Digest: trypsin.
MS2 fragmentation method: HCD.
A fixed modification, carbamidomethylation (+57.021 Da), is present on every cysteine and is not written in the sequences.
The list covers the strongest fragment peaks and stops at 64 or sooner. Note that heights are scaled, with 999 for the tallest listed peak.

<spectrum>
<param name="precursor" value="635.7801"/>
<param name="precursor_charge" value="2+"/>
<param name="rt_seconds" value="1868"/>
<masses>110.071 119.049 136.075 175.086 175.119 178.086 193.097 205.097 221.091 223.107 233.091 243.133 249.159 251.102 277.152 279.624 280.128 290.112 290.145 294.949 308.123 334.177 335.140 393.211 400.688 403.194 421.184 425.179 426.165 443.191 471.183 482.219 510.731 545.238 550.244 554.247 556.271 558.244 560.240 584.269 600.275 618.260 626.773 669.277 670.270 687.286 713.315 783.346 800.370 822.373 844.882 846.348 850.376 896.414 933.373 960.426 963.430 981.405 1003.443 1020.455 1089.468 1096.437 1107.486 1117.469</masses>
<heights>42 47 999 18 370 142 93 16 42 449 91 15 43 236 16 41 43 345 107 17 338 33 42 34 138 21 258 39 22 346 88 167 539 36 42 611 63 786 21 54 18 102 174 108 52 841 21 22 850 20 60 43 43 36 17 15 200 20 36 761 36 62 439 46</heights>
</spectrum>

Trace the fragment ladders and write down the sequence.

Precursor: m/z 635.7801; charge: 2+; neutral mass: 1269.546 Da.

y series (read from the C-terminus; start 19.018, water plus a proton):
y1 175.119: +156.101 = R
y2 290.145: +115.026 = D
y3 421.184: +131.039 = M
y4 558.244: +137.060 = H
y5 687.286: +129.042 = E
y6 800.370: +113.084 = L/I
y7 963.430: +163.060 = Y
y8 1020.455: +57.025 = G
y9 1107.486: +87.031 = S
Subtracting the last y ion from MH+: 163.07 = Y

From a start of one proton (1.007), the b ions read from the N-terminal end:
b2 251.102: +250.095 = a gap that could be S + Y
b3 308.123: +57.021 = G
b4 471.183: +163.060 = Y
b5 584.269: +113.086 = L/I
b6 713.315: +129.046 = E
b7 850.376: +137.061 = H
b8 981.405: +131.029 = M
b9 1096.437: +115.032 = D
Last b -> MH+ - H2O (whole peptide): 156.11 = R

So the match is YSGYLEHMDR, and its mass works out to 1269.545 Da. The masses do not tell L from I, so that choice is not read from the ladders.

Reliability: high, 99%
Explained peaks: Y immonium = 136.075 | y6 = 800.370 | y5 = 687.286 | y4 = 558.244 | y8 = 1020.455 | y9++ = 554.247 | y8++ = 510.731 | a2 = 223.107 | y9 = 1107.486 | y1 = 175.119 | a4 = 443.191 | b3-H2O = 290.112 | b3 = 308.123 | y3 = 421.184 | b2 = 251.102 | y7 = 963.430 | prec-H2O++ = 626.773 | y7++ = 482.219 | y6++ = 400.688 | y5-H2O = 669.277 | y2 = 290.145 | int(GY-CO) = 193.097 | b2-H2O = 233.091 | b4 = 471.183 | a5 = 556.271 | b9 = 1096.437 | b5 = 584.269 | a3 = 280.128 | int(YL-CO) = 249.159 | b7 = 850.376 | int(GY) = 221.091 | y5-H2O++ = 335.140 | H immonium = 110.071 | y9-H2O++ = 545.238 | y9-H2O = 1089.468 | int(GYL) = 334.177 | y6-NH3 = 783.346 | b6 = 713.315 | a7 = 822.373 | b8 = 981.405 | int(YL) = 277.152 | int(LE) = 243.133